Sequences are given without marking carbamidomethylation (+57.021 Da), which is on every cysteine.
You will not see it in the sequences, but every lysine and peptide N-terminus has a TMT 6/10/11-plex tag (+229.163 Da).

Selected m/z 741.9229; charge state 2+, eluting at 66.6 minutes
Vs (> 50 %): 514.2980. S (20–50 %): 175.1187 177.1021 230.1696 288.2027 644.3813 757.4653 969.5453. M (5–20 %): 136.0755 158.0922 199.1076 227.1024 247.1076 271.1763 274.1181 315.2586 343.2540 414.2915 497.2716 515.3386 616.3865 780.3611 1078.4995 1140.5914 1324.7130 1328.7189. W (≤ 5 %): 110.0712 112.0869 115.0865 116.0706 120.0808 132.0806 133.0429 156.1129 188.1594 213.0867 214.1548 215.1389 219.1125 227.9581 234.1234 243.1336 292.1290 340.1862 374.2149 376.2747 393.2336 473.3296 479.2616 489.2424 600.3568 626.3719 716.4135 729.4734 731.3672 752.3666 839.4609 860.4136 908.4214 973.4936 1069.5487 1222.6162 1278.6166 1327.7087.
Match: LATELPDPELR
Confidence in the match: 99%
Alternatives: none
Molecular formula: C63[13C]4H112N15[15N]O21 | Theoretical neutral mass: 1481.8292 Da | Mass error: +1.3 ppm | Backbone bonds with an ion: 8 of 10 | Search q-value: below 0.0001 | From protein: Cullin-5 (Cul5, Q9VAQ0) | Residues: 692-702 | Species: Drosophila melanogaster
Matched peaks: 175.12 = y1 +R; 288.20 = y2 +L; 514.30 = y4 +PE; 839.46 = y7 +LPD; 1069.55 = y9 +TE; 1140.59 = y10 +A; 343.25 = b1 +L; 414.29 = b2 +A; 515.34 = b3 +T; 644.38 = b4 +E; 757.47 = b5 +L; 969.55 = b7 +PD; 158.09 = y1-NH3; 271.18 = y2-NH3; 497.27 = y4-NH3; 626.37 = b4-H2O; 315.26 = a1; 616.39 = a4; 729.47 = a5; 199.11 = internal-PE-CO; 213.09 = internal-PD; 215.14 = internal-EL-CO; 227.10 = internal-PE; 243.13 = internal-EL; 340.19 = internal-ELP; 112.09 = imm. R-NH3; 230.17 = tag ion

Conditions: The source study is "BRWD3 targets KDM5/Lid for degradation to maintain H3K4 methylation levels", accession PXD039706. The sample analysed here came from Drosophila melanogaster. Sample conditions: material: embryos; time: 18-24 h after egg laying; extract: anti-HA immunoprecipitation; mixed conditions: BRWD3-HA IP and Oregon-R control IP, 3 replicates each. Cleaved with trypsin. Measured on Orbitrap Fusion (HCD).